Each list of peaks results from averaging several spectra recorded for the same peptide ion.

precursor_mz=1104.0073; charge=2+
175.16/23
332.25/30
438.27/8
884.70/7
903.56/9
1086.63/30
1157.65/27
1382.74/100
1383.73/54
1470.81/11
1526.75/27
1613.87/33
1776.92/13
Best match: TTEVYSGSPQAIDGC[+57.0215]ATFFR 90%
Chemical formula: C96H143N25O33S
Bond coverage: 7 of 19
Fragment assignments: {"a2 or y1": 175.16, "b3": 332.25, "y9": 1086.63, "y10": 1157.65, "y12": 1382.74, "y12 isotope": 1383.73, "y14": 1526.75, "y15": 1613.87, "y16": 1776.92}

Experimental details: Sample species: Zea mays. Fragment ions were generated by HCD. MS2 resolution: low (0.5 m/z tolerance).